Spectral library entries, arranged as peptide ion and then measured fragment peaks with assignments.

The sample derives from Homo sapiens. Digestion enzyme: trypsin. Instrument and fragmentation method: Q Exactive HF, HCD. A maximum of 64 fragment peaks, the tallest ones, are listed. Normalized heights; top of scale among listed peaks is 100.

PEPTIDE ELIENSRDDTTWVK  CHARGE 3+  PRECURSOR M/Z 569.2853
102.055	27	a1
104.053	9	?
110.072	31	?
117.102	21	?
120.081	38	?
129.066	11	?
129.102	62	y1-H2O
130.065	22	?
130.086	43	y1-NH3
136.076	38	?
141.066	8	?
147.113	83	y1
155.118	24	?
159.092	70	immonium W
175.119	28	?
197.129	58	?
199.181	13	?
201.123	16	?
203.121	36	?
207.112	15	?
211.108	13	?
215.139	100	a2
216.554	18	?
225.123	18	b2-H2O
228.134	23	?
229.117	8	?
231.116	19	?
243.134	37	b2
246.181	46	y2
251.102	51	?
279.097	19	?
310.213	8	?
350.133	9	?
425.262	12	?
432.261	8	y3
470.242	11	?
524.760	10	?
544.255	11	?
554.273	14	y9++
564.277	14	?
611.297	34	y10++
634.361	10	y5
643.317	9	?
665.326	15	?
666.812	21	y11-H2O++
667.313	22	y11-H2O++ 13C
675.818	89	y11++
683.304	14	?
732.361	52	y12++
739.846	23	?
790.389	15	?
794.369	16	?
795.366	18	?
798.377	16	?
861.430	24	?
907.453	32	?
911.460	15	?
919.370	12	?
976.405	8	?
1032.455	11	?
1075.477	8	?
1105.448	15	?
1204.530	11	?
1218.547	10	?
Estimated confidence: 99%

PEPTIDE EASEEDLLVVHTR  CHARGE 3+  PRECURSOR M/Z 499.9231
101.071	16	?
102.055	40	a1
104.053	89	?
110.072	33	immonium H
120.081	53	?
129.102	56	?
130.086	25	?
136.076	65	?
147.113	39	?
155.082	44	?
171.077	11	?
173.092	44	a2
175.119	33	y1
183.077	30	b2-H2O
183.149	11	?
185.165	14	?
189.087	40	?
193.097	23	?
199.071	22	?
199.181	13	?
201.069	24	?
201.088	10	b2
201.123	22	?
207.116	13	y3++
216.493	15	?
217.082	47	?
218.150	20	?
229.064	16	?
229.118	17	?
245.076	16	?
246.091	36	?
256.650	10	y4++
270.108	12	b3-H2O
272.171	20	?
276.134	11	?
276.167	16	y2
303.178	15	?
306.185	15	y5++
317.218	18	?
342.203	10	int(DLL)
358.160	18	int(EDL)
362.727	16	y6++
381.138	11	?
387.188	11	?
413.225	56	y3
439.196	14	?
444.245	13	?
445.278	16	?
476.784	11	y8++
489.239	11	?
512.294	97	y4
532.299	14	y9-H2O++
541.303	14	y9++
592.346	32	?
611.362	100	y5
613.331	11	?
677.348	10	?
724.448	48	y6
755.409	49	?
779.387	13	?
837.527	13	y7
852.427	19	?
869.453	49	?
952.565	14	y8
Estimated confidence: 99%

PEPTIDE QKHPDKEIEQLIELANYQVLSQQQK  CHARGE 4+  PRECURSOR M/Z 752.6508
101.071	14	a1
102.055	9	immonium E
120.081	49	b2-H2O++
129.102	28	y1-H2O
130.086	8	y1-NH3
136.076	100	immonium Y
147.113	15	y1
159.091	36	?
173.128	7	int(LS-CO)
175.119	11	?
183.149	8	?
185.165	7	?
186.088	8	int(AN)
201.124	11	int(LS)
211.144	8	?
215.139	7	?
229.118	7	?
233.165	43	?
239.150	11	b2-H2O
240.134	7	b2-NH3
261.160	9	?
292.129	15	int(YQ)
303.268	10	?
403.229	7	y3
512.766	38	?
531.289	10	y4
545.854	12	?
575.273	8	?
601.295	7	y5-NH3
609.305	8	?
618.321	50	y5
665.344	7	b11-NH3++
666.357	7	?
673.853	8	b11++
714.377	9	y6-NH3
721.888	8	b12-NH3++
723.379	16	?
730.396	9	b12++
731.408	62	y6
785.907	7	b13-H2O++
786.409	13	b13-NH3++
794.411	7	?
794.917	22	b13++
813.431	7	y7-NH3
827.418	11	?
830.474	49	y7
842.952	9	b14-NH3++
851.461	15	b14++
878.471	15	b15-NH3++
886.984	14	b15++
887.480	18	b15++ 13C
927.474	14	?
934.996	12	b16-H2O++
935.483	16	b16-NH3++
941.496	10	y8-NH3
944.006	21	b16++
958.536	19	y8
959.519	8	?
968.476	10	?
973.353	15	?
1017.020	9	b17-NH3++
1024.524	43	?
1081.046	7	b18-NH3++
1089.539	7	?
Estimated confidence: 99%

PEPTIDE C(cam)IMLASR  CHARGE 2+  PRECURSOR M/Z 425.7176
101.072	4	?
102.056	4	?
104.053	8	immonium M
110.072	13	?
112.087	7	immonium R-NH3
115.087	4	?
120.081	15	?
129.066	4	?
129.102	19	?
130.087	9	?
133.043	14	a1
136.076	14	?
143.118	3	?
147.113	13	?
155.118	8	?
157.109	4	y1-H2O
158.092	8	y1-NH3
161.038	10	?
169.097	6	?
169.133	4	?
173.129	8	?
175.119	41	y1
183.113	7	?
183.149	9	?
197.093	5	?
197.128	5	?
201.105	7	?
201.123	11	?
202.082	4	?
207.113	5	?
211.144	4	?
214.119	4	?
215.139	4	?
216.524	4	?
217.137	7	?
228.114	4	?
229.100	10	?
245.127	8	y2-NH3
246.127	100	a2
262.152	4	y2
272.171	6	?
274.122	16	b2
287.177	10	?
311.197	5	?
316.163	7	y3-NH3
333.187	14	y3
369.226	5	?
388.205	5	?
411.244	4	?
444.749	6	?
446.272	22	y4
488.263	6	?
522.775	3	?
531.780	21	?
577.311	79	y5
579.796	3	?
580.290	13	?
581.376	8	?
588.799	15	?
618.360	4	?
621.389	4	?
623.282	3	?
690.397	7	y6
758.376	6	?
Estimated confidence: 98%

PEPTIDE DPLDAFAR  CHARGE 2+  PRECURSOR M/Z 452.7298
101.071	4	?
102.055	6	?
103.054	5	?
110.071	18	?
115.087	5	?
120.081	100	immonium F
129.102	46	?
130.086	12	?
132.081	4	?
136.076	12	?
140.071	6	?
143.118	4	?
147.113	16	?
157.133	5	?
158.093	3	y1-NH3
159.092	5	?
167.081	3	?
173.129	7	?
175.119	21	y1
183.149	10	int(PL-CO)
185.092	24	a2
185.129	4	?
191.118	4	?
196.061	4	?
199.180	4	?
201.124	7	?
211.143	5	int(PL)
213.087	16	b2
217.099	7	?
217.278	3	?
218.150	5	?
229.120	3	?
233.165	10	?
235.106	10	?
242.186	4	?
245.164	5	?
246.156	4	y2
248.162	6	?
261.126	3	?
261.159	3	?
263.102	7	?
326.173	3	b3
352.126	4	?
359.717	3	?
381.214	6	?
393.224	6	y3
395.216	5	y7++
395.724	4	?
417.221	7	?
421.184	7	?
464.260	24	y4
516.289	5	?
528.250	4	?
531.288	3	?
577.337	7	?
579.287	39	y5
631.317	5	?
641.331	7	?
644.364	9	?
663.303	5	?
692.368	30	y6
756.358	7	?
790.411	3	?
791.402	3	?
Estimated confidence: 99%